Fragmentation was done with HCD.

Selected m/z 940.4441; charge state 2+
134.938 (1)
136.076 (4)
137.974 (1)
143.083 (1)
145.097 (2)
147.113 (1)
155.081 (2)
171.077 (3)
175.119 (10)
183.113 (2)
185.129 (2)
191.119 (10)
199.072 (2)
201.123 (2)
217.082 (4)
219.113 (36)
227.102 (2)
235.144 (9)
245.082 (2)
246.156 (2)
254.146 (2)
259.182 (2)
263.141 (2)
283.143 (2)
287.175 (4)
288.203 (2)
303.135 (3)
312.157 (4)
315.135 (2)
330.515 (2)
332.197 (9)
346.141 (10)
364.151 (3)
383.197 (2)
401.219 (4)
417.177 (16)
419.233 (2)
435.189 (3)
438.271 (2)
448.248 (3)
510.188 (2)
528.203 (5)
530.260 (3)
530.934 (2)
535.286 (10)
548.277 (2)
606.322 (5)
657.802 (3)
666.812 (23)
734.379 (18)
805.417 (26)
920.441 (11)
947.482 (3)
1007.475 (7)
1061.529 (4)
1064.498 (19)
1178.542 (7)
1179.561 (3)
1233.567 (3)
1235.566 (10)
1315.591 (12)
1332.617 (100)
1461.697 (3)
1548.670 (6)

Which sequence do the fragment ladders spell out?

The uncharged mass of the precursor at m/z 940.4441 (2+) is 1878.874 Da.

y ions: C-terminus first, starting mass water plus a proton (19.018):
y1 175.119: +156.101 = R
y2 246.156: +71.037 = A
y4 448.248: +202.092 = possibly A + M, or T + T
y5 535.286: +87.038 = S
y6 606.322: +71.036 = A
y? 734.379: +128.057 = possibly Q, or A + G
y? 805.417: +71.038 = A
y? 920.441: +115.024 = D
y? 1007.475: +87.034 = S
y? 1064.498: +57.023 = G
y? 1178.542: +114.044 = N
y? 1235.566: +57.024 = G
y? 1332.617: +97.051 = P
End of the y ladder to MH+: 547.26 = an unassigned stretch

b fragments, read from the N-terminus, starting with one proton (1.007):
b2 219.113: +218.106 = possibly A + F
b3 332.197: +113.084 = L/I
b4 419.233: +87.036 = S
b5 548.277: +129.044 = E

Reading, N- to C-terminus: [218.106 Da]LSEPGNGSDA[128.057 Da]AS[202.092 Da]AR (unresolved stretches are given as masses). L = Leu or Ile.

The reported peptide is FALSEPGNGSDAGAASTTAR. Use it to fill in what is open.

218.106 Da is FA, whose residues add up to 218.106.
128.057 Da is GA, whose residues add up to 128.059.
202.092 Da is TT, whose residues add up to 202.095.
Total: 1878.871 Da calculated, 1878.874 Da from the precursor.

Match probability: 99%
Peak labels:
ion	m/z
y_15	1332.62
b_2	219.11
y_9	805.42
y_15++	666.81
y_12	1064.50
y_8	734.38
y_15-NH3	1315.59
y_10	920.44
y_5	535.29
y_1	175.12
a_2	191.12
y_14	1235.57
b_3	332.20
y_11	1007.48
y_13	1178.54
y_6	606.32
PGNGSD internal	528.20
SE internal	217.08
b_4-H2O	401.22
y_15-H2O++	657.80
y_4	448.25
b_5-H2O	530.26
b_4	419.23
b_5	548.28
SE-H2O internal	199.07
LS internal	201.12
y_2	246.16
LS-H2O internal	183.11
PG internal	155.08
EP internal	227.10
AL internal	185.13
AA internal	143.08